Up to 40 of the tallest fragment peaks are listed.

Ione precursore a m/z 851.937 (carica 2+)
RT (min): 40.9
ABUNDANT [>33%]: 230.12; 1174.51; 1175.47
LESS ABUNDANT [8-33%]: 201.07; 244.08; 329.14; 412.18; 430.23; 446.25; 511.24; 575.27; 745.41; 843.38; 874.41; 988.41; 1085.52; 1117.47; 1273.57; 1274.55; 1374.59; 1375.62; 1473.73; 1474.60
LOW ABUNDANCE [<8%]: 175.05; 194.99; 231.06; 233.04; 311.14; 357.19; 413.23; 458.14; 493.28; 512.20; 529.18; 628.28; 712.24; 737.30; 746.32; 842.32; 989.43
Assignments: 175.05 y1 +R; 446.25 y4 +SAL; 575.27 y5 +E; 745.41 y7 +GI; 874.41 y8 +E; 988.41 y9 +N; 1117.47 y10 +E; 1174.51 y11 +G; 1273.57 y12 +V; 1374.59 y13 +T; 1473.73 y14 +V; 737.30 y14 2+; 230.12 b2 +TQ; 329.14 b3 +V; 430.23 b4 +T; 529.18 b5 +V; 628.28 y12-H2O 2+; 311.14 b3-H2O; 412.18 b4-H2O; 511.24 b5-H2O; 746.32 y7 M+1; 989.43 y9 M+1; 1175.47 y11 M+1; 1274.55 y12 M+1; 1375.62 y13 M+1
Best candidate: TQVTVGENEGIESALR (prob. 99%)
PTMs: none | Formula: C70H119N21O28 | Calculated mass: 1701.8533 Da | Share of listed intensity explained: 81% | Measured neutral mass: 1701.859 Da

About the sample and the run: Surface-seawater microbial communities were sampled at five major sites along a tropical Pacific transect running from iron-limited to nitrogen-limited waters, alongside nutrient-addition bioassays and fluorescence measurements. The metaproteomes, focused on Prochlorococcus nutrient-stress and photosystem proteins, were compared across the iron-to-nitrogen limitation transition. Sample conditions: organism: marine plankton community; material: filtered near-surface seawater particles. Digestion: trypsin. MS instrument: Orbitrap Fusion. Fragment m/z values are accurate only to about 0.5.